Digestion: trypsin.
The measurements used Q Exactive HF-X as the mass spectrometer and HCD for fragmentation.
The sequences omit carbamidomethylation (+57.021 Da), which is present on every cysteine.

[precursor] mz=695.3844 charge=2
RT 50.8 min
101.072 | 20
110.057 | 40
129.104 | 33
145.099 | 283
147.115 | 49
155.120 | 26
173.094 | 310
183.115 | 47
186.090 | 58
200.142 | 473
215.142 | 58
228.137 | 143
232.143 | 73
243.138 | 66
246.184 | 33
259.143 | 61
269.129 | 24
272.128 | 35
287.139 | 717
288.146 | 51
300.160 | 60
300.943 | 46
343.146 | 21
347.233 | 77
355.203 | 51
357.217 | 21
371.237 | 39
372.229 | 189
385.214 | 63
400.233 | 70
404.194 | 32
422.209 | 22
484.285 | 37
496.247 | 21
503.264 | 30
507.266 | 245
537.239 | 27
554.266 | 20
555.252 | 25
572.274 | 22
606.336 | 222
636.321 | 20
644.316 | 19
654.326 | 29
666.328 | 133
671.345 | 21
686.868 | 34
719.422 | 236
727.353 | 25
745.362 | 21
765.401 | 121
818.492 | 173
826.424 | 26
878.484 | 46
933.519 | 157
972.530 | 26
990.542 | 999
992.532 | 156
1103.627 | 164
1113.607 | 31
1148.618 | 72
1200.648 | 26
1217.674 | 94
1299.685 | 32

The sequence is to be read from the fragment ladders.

The 2+ precursor at m/z 695.3844 corresponds to a neutral mass of 1388.754 Da.

For the y series, read from the C-terminus and start from water plus a proton (19.018):
y1 147.115: +128.097 = K
y2 246.184: +99.069 = V
y3 347.233: +101.049 = T
y4 507.266: +160.033 = C(+57.02)
y5 606.336: +99.070 = V
y6 719.422: +113.086 = L/I
y7 818.492: +99.070 = V
y8 933.519: +115.027 = D
y9 990.542: +57.023 = G
y10 1103.627: +113.085 = L/I
y11 1217.674: +114.047 = N
MH+ - last y ion: 172.09 = a gap that fits A + T (order open)

b ladder as read from the N-terminus, with a proton (1.007) as the base:
b2 173.094: +172.087 = a gap that fits A + T (order open)
b3 287.139: +114.045 = N
b ion 572.274: +285.135 = a gap that fits E + R, or V + W (order open)
b ion 671.345: +99.071 = V

Reading, N- to C-terminus: [gap 172.087]NLGDVLVCTVK (unresolved stretches are given as masses). Mass does not tell L from I, so L stands for either.

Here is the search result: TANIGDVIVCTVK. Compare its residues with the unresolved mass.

TA weighs 172.085, for the gap of 172.087.
Peptide mass: 1388.733 Da (calculated).

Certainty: high
Fragment ions:
y1-H2O+: 129.104
a2+: 145.099
y1+: 147.115
b2+: 173.094
int AN: 186.090
int NI-CO: 200.142
int NI: 228.137
y2+: 246.184
a3+: 259.143
b3-H2O+: 269.129
int GDV: 272.128
b3+: 287.139
y3+: 347.233
int IGDV: 385.214
y4+: 507.266
b6-H2O+: 554.266
b6-NH3+: 555.252
b6+: 572.274
y5+: 606.336
b7+: 671.345
parent-NH3++: 686.868
y6+: 719.422
y7+: 818.492
y8+: 933.519
y9-H2O+: 972.530
y9+: 990.542
y10+: 1103.627
y11-NH3+: 1200.648
y11+: 1217.674
Probable second peptide in the scan: LEGVNLVYVGDGR (2+, m/z 695.88): y2+ 232.143, b2+ 243.138, b3+ 300.160, y4+ 404.194, y5+ 503.264, y6+ 666.328, y7+ 765.401, y8+ 878.484, y9+ 992.532, y11+ 1148.618